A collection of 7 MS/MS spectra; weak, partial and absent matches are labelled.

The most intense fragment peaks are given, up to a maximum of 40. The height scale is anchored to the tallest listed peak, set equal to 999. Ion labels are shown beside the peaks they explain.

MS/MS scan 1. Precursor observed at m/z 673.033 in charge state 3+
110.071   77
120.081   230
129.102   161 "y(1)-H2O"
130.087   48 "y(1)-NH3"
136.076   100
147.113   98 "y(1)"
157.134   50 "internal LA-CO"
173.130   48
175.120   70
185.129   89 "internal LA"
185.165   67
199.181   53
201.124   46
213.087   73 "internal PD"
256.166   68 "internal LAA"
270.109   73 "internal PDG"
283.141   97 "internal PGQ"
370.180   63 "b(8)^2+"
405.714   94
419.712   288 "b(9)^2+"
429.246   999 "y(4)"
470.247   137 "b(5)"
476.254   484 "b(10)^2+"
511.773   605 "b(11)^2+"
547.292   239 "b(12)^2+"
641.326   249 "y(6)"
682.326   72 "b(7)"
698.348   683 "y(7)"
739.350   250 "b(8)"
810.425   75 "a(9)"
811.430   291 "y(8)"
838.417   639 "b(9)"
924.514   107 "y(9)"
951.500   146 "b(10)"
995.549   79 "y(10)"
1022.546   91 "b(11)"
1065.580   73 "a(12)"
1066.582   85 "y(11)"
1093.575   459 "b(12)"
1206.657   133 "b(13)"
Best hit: RGGAQPDGVLAALLGPDPGQK
ID confidence: 99%
Also possible: none close
Modifications: none
Intensity explained: 90%
Cleavages seen: 12 of 20
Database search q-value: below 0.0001
Neutral mass: 2016.077 Da

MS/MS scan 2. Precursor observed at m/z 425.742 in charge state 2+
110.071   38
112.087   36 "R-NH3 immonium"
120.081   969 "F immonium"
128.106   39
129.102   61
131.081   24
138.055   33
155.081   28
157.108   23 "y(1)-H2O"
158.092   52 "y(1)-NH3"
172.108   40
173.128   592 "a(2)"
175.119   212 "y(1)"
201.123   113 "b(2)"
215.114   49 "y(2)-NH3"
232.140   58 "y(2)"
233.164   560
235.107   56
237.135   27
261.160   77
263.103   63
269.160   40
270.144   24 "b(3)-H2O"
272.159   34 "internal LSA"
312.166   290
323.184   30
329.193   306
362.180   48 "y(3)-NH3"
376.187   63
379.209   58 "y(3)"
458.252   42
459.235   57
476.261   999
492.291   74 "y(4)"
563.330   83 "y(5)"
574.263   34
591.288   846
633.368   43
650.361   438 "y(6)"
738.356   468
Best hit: SLSALFGR
ID confidence: 99%
Also possible: none close
Modifications: none
Intensity explained: 40%
Cleavages seen: 6 of 7
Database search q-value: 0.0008
Neutral mass: 849.469 Da

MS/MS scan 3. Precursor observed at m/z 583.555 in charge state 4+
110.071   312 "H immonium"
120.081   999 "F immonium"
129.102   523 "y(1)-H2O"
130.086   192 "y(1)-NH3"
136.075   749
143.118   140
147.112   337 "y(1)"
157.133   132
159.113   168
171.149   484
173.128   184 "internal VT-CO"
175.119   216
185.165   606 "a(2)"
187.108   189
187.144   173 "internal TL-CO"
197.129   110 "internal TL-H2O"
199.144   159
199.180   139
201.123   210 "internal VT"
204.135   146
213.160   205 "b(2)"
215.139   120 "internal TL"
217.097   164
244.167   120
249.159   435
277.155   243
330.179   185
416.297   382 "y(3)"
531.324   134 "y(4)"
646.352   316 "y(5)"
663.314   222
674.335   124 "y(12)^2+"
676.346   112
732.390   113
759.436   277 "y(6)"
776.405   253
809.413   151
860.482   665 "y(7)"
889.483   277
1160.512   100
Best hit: VLIM[Oxidation]HGGLFSEDGVTLDDIRK
ID confidence: 90%
Also possible: none close
Modifications: oxidation on M4
Intensity explained: 55%
Cleavages seen: 8 of 20
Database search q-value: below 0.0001
Neutral mass: 2330.191 Da

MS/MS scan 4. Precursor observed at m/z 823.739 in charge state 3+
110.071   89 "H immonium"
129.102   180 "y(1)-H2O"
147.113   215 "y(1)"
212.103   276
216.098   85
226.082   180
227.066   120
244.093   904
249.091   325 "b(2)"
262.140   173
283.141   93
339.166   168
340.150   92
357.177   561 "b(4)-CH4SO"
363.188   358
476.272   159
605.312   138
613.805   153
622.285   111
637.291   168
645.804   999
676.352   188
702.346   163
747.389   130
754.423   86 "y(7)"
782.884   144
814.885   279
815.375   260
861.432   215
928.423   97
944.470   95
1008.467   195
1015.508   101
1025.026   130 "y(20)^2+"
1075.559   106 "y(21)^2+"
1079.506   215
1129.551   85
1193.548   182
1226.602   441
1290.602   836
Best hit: M[Oxidation]TATGSGENSTVAEHLIAQHSAIK
ID confidence: 60%
Also possible: none close
Neutral mass: 2468.195 Da

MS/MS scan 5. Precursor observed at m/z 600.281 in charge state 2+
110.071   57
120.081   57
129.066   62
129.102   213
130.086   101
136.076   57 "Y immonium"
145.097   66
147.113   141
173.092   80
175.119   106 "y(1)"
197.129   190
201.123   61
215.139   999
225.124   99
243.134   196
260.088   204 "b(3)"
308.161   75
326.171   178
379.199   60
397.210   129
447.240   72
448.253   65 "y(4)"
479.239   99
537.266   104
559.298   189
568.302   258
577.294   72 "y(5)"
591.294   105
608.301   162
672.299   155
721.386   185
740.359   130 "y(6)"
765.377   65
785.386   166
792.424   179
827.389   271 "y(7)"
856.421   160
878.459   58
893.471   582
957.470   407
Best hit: SGDLSYESSVR
ID confidence: 90%
Also possible: none close
Modifications: none
Intensity explained: 14%
Cleavages seen: 6 of 10
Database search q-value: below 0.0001
Neutral mass: 1198.547 Da

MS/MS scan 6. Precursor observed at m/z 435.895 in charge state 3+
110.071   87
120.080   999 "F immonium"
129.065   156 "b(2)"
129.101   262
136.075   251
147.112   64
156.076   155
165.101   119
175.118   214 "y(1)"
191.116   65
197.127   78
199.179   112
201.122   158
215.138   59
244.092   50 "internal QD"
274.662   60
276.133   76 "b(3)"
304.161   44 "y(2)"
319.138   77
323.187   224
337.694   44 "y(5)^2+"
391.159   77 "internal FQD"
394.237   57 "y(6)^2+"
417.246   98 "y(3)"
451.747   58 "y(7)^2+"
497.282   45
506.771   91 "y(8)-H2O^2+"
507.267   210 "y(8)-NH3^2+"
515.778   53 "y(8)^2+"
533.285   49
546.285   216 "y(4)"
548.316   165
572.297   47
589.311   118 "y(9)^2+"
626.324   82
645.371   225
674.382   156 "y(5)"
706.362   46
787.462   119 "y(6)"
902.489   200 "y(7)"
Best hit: GAFQDLKELER
ID confidence: 90%
Also possible: none close
Modifications: none
Intensity explained: 56%
Cleavages seen: 9 of 10
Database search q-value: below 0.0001
Neutral mass: 1304.663 Da

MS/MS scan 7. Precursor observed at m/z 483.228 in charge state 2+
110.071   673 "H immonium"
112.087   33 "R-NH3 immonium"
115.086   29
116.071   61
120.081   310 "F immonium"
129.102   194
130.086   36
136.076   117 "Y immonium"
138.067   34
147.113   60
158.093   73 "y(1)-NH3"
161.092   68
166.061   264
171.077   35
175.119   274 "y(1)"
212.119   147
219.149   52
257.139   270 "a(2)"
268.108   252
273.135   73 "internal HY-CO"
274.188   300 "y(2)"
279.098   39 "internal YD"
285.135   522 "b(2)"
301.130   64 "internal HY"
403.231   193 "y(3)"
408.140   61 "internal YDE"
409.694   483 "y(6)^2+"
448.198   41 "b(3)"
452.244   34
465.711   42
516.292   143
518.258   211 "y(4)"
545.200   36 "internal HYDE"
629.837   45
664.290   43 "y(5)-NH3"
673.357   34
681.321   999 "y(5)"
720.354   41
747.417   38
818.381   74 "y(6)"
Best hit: FHYDEVR
ID confidence: 99%
Also possible: none close
Modifications: none
Intensity explained: 75%
Cleavages seen: 6 of 6
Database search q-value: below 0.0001
Neutral mass: 964.441 Da

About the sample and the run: The specimen is from Homo sapiens. The study asks how the expression level of the dominant keratin 14 R125P mutation, which causes epidermolysis bullosa simplex, reshapes the adhesome and matrisome. Integrin adhesion complexes were isolated from isogenic human keratinocyte lines expressing defined ratios of wild-type and mutant K14 and quantified by label-free spectral-count proteomics. Conditions of this sample: material: integrin adhesion complexes from keratinocytes; time: 72 h culture; extract: DTBP-crosslinked integrin adhesion complex isolation, in-gel trypsin digestion. Digested with trypsin. Note that the instrument was Q Exactive HF.